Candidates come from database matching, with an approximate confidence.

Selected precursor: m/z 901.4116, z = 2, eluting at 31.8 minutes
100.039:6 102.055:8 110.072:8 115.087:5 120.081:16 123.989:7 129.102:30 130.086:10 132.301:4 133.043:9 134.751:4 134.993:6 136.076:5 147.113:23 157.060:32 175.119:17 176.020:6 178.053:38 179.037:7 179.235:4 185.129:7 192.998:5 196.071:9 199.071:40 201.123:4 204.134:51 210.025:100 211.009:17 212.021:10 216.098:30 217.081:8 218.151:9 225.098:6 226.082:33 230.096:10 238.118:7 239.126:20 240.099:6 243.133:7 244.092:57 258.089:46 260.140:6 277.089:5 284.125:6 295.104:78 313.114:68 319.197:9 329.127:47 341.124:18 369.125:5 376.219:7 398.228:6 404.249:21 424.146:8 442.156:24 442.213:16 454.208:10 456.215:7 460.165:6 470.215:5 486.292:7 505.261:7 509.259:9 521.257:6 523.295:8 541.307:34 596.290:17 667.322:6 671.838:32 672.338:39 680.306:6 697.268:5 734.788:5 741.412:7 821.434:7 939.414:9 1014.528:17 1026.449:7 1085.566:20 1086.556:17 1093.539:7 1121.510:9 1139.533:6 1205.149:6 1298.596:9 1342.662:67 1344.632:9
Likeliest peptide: (+42.01)-GGSSEPC(+57.02)ALC(+57.02)SLHSIGK [0.99]
Chemical formula: C73H120N22O27S2 | Matched intensity: 48% | Protein match: Macrophage migration inhibitory factor (MIF, P14174) | Residues: 51-67 | Precursor neutral mass: 1800.809 Da | Residues the ladder does not order: S4-E5, P6-C7, L9-L12, S14-I15
Identified fragments:
| m/z | ion |
|---|---|
| 147.11 | y1 |
| 204.13 | y2 |
| 404.25 | y4 |
| 541.31 | y5 |
| 1014.53 | y9 |
| 1085.57 | y10 |
| 1342.66 | y12 |
| 671.84 | y12(2+) |
| 100.04 | b1 |
| 157.06 | b2 |
| 244.09 | b3 |
| 460.17 | b5 |
| 129.10 | y1-H2O |
| 130.09 | y1-NH3 |
| 523.30 | y5-H2O |
| 226.08 | b3-H2O |
| 313.11 | b4-H2O |
| 442.16 | b5-H2O |
| 216.10 | a3 |
| 329.13 | internal PC(+57.02)A |
| 442.21 | internal PC(+57.02)AL |
| 102.06 | immonium E |
| 110.07 | immonium H |
| 133.04 | immonium C(cam) |
| 672.34 | y12(2+) iso1 |

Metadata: Taxonomy: Homo sapiens. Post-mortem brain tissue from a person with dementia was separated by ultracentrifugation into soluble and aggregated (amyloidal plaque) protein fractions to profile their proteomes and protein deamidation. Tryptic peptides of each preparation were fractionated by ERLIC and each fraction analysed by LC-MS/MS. The peptide ions were fragmented by HCD.